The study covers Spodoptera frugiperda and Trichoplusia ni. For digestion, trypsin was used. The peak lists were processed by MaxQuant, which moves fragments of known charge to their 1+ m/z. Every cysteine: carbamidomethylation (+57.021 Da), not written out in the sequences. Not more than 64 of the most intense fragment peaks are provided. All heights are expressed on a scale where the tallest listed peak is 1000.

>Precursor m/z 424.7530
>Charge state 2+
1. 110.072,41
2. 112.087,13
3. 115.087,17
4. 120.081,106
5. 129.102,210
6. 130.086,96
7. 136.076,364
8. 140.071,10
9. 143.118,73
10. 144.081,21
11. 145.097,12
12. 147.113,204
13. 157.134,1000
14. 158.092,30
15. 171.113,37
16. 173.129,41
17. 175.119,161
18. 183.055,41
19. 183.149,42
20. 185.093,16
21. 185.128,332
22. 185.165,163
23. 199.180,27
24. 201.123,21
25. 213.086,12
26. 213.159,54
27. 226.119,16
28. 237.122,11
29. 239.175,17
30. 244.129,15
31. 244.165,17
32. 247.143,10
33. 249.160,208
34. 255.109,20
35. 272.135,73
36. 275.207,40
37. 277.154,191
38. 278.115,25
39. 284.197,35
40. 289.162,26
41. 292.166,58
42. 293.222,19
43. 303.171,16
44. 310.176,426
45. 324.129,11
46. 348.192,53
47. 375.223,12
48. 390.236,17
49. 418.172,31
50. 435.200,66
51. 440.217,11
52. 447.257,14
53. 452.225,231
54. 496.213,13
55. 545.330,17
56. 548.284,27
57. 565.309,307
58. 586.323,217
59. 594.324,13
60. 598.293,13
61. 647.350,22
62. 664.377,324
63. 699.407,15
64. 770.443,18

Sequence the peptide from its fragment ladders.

The precursor sits at m/z 424.7530 with charge 2+, so the neutral mass is 847.491 Da.

From a start of water plus a proton (19.018), the y ions read from the C-terminal end:
y1 175.119: +156.101 = R
y2 289.162: +114.043 = N
y3 452.225: +163.063 = Y
y4 565.309: +113.084 = L/I
y5 664.377: +99.068 = V
Going from the last y ion to the whole peptide (MH+): 184.12 = a gap that fits A + L/I (order open)

The b series is read from the N-terminus and starts from a proton (1.007):
b2 185.128: +184.121 = a gap that fits A + L/I (order open)
b3 284.197: +99.069 = V

The steps fix <184.121>VLYNR, where a mass stands for residues that they leave open. Each L may be isoleucine.

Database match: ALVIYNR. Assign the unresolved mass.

184.121 Da is AL, whose residues add up to 184.121.
Calculated mass 847.492 Da; observed 847.491 Da.

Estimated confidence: 95%
Peak assignments:
immonium R-17: 112.087
immonium Y: 136.076
a2: 157.134
y1-17: 158.092
y1: 175.119
b2: 185.128
int LV-28: 185.165
int LV: 213.159
int IY-28: 249.160
y2-17: 272.135
int IY: 277.154
int YN: 278.115
b3: 284.197
y2: 289.162
y3-17: 435.200
y3: 452.225
y4-17: 548.284
y4: 565.309
y5-17: 647.350
y5: 664.377